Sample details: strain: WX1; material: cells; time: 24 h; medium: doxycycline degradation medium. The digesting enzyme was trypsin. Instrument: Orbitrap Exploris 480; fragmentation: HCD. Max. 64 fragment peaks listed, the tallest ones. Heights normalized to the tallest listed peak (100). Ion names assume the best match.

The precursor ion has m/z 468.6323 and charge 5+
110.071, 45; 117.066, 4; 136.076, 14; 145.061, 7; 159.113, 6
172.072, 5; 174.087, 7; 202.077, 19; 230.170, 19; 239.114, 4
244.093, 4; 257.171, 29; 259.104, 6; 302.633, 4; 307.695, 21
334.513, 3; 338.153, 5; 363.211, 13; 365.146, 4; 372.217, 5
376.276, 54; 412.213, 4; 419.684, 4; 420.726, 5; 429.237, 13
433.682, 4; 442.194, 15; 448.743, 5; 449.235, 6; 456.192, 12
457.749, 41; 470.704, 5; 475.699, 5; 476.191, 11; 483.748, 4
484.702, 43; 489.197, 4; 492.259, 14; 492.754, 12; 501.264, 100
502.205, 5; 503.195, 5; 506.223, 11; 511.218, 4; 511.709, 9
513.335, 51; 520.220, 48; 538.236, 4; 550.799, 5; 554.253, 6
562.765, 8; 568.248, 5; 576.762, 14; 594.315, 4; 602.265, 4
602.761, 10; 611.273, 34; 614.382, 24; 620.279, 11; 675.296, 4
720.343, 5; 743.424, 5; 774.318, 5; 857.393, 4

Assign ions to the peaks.
376.276,y1+
513.335,y2+
257.171,y2++
614.382,y3+
307.695,y3++
743.424,y4+
372.217,y4++
429.237,y5++
457.749,y6++
501.264,y7++
334.513,y7+++
550.799,y8++
594.315,y9++
365.146,b3+
502.205,b4+
774.318,b7+
456.192,b8++
484.702,b9++
520.220,b10++
576.762,b11++
620.279,b12++
363.211,y4-H2O++
420.726,y5-NH3++
448.743,y6-H2O++
449.235,y6-NH3++
492.259,y7-H2O++
492.754,y7-NH3++
475.699,b9-H2O++
476.191,b9-NH3++
511.218,b10-H2O++
511.709,b10-NH3++
568.248,b11-NH3++
611.273,b12-H2O++
174.087,a2+
117.066,internal SG-CO
145.061,internal SG
172.072,internal GN
239.114,internal TH
244.093,internal NE
259.104,internal SGN
110.071,Imm-H
136.076,Imm-Y
230.170,tag ion

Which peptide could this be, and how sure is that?
NSYHGNTHGALSVSGNETHK(+229.16) [99%]

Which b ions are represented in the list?
b3, b4, b7, b8, b9, b10, b11 and b12.

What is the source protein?
Aspartate aminotransferase family protein (EU348_05490, A0A411DU21, Chryseobacterium indologenes), residues 130 to 149.

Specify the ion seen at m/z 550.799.
You are looking at y8++ at m/z 550.799, which corresponds to the last 8 residues (VSGNETHK), charge 2+.